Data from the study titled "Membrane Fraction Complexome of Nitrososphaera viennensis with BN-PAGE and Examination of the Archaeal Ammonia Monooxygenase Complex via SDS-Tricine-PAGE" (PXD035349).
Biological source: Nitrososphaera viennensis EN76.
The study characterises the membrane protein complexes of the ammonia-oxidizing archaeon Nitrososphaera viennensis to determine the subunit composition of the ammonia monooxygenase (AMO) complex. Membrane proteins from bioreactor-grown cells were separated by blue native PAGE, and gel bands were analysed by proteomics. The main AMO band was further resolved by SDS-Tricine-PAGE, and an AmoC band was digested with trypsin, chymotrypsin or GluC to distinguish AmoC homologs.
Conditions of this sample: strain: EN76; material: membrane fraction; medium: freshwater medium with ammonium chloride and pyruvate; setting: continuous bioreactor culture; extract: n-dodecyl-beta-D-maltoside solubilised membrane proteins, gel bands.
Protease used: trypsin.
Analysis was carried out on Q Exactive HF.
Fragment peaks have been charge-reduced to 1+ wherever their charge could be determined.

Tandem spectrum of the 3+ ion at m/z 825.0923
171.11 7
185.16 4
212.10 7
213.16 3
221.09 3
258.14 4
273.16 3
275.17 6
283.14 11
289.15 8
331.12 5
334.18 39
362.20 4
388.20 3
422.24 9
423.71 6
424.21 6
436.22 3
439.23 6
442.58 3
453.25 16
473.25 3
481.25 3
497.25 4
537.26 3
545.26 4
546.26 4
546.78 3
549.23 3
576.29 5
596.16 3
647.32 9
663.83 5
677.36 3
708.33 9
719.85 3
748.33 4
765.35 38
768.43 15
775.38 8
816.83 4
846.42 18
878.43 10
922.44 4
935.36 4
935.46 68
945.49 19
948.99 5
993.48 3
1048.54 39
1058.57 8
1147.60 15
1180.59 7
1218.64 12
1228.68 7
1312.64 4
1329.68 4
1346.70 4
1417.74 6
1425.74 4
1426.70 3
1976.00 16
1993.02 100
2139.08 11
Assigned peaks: y2 at 275.17, y3 at 422.24, y4 at 537.26, y6 at 708.33, y7 at 765.35, y8 at 878.43, y9 at 935.46, y10 at 1048.54, y11 at 1147.60, y12 at 1218.64, y13 at 1346.70, y14 at 1417.74, y19 at 1993.02, y22^2 at 1180.59, b2 at 171.11, b3 at 334.18, b4 at 481.25, b12^2 at 663.83, b13 at 1425.74, y2-NH3 at 258.14, y7-NH3 at 748.33, y13-NH3 at 1329.68, y19-NH3 at 1976.00, a4 at 453.25, int. VI-CO at 185.16, int. PN at 212.10, int. VI at 213.16, int. GY at 221.09, int. PNIN at 439.23, int. PNINH at 576.29, int. PNINHA at 647.32
First choice: IGYFPNINHAQAVIGLGNGDFQK - 99%
Mods: none
Share of listed intensity explained: 71%
Bond coverage: 16 of 22
Source protein: ABC uptake transporter, substrate-binding protein (NVIE_024150, A0A060HND3)
Protein positions: 56-78
Protein's organism: Nitrososphaera viennensis
Precursor neutral mass: 2472.255 Da
Order not shown by the fragments: P5-H9, N18-G19, Q22-K23